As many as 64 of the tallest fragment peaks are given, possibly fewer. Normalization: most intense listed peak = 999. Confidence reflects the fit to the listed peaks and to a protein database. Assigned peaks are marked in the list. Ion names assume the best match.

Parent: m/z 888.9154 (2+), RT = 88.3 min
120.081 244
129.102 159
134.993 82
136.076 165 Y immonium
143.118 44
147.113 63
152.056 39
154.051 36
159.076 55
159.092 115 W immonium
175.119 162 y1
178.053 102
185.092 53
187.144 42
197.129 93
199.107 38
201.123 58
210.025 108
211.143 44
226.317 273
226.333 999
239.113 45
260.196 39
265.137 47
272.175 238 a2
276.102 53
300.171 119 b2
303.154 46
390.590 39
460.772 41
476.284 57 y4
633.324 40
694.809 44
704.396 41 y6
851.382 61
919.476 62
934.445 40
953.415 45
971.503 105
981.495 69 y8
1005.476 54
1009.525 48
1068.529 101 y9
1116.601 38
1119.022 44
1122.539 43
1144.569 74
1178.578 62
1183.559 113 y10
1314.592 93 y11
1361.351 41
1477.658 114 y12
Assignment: WLYMDSNYLDTLSR
Match confidence: 99%
Modifications: none
Monoisotopic mass: 1775.8189 Da
Precursor error: -1.5 ppm
Matched intensity: 28%
Bonds covered: 8 of 13
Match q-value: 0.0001
Protein: SLIT and NTRK-like family, member 1 (Slitrk1, D3Z8D8)
Neutral mass: 1775.816 Da

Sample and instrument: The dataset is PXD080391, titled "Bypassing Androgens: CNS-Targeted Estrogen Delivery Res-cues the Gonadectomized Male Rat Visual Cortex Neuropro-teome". Sample origin: Rattus norvegicus. The study asks how androgen deprivation by orchiectomy changes the visual cortex proteome of male Brown Norway rats. It also tests whether brain-targeted estradiol delivery from DHED prodrug eye drops reverses these changes. The discovery comparison is intact (naive) versus orchiectomized rats, n=5 each; a second set compares orchiectomized rats given DHED or vehicle eye drops for 21 days. Experimental condition: strain: Brown Norway; material: visual cortex. The digest was prepared with trypsin. Measured on Orbitrap Exploris 480.